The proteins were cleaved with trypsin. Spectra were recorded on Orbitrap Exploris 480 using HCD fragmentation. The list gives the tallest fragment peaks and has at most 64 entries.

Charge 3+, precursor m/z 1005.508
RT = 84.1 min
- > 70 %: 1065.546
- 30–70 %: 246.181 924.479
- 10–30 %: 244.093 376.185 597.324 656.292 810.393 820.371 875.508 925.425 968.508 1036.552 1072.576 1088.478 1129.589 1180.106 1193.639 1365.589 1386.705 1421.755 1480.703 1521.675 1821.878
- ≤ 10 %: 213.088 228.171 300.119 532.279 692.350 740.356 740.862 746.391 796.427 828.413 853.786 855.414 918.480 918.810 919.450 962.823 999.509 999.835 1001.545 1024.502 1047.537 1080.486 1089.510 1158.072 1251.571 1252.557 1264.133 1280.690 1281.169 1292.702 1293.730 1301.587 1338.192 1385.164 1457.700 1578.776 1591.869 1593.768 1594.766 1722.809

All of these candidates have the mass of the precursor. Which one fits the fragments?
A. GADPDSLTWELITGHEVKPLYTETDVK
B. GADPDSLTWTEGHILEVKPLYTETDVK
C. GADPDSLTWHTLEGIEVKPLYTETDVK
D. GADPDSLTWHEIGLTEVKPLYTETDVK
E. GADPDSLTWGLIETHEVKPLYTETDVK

Option C, GADPDSLTWHTLEGIEVKPLYTETDVK. Matching b and y ions: 18 for A, 18 for B, 21 for C, 19 for D and 18 for E.

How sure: 99%
Assignments: 1065.55 = y(9) | 924.48 = y(24)+++ | 246.18 = y(2) | 1180.11 = y(20)++ | 1036.55 = y(18)++ | 1193.64 = y(10) | 244.09 = b(3) | 968.51 = y(8) | 1421.76 = y(12) | 656.29 = b(7) | 597.32 = y(10)++ | 1821.88 = b(17) | 1129.59 = y(19)++ | 1292.70 = y(11) | 1722.81 = b(16) | 1594.77 = b(15) M+1 | 1385.16 = b(25)++ | 228.17 = y(2)-H2O | 300.12 = internal PDS | 213.09 = internal DP | 1591.87 = y(14) | 855.41 = y(7) | 962.82 = y(25)+++ | 1080.49 = b(10) | 1593.77 = b(15) | 999.84 = p-NH3+++ | 796.43 = y(14)++ | 692.35 = y(6) | 1047.54 = y(9)-H2O | 999.51 = p-H2O+++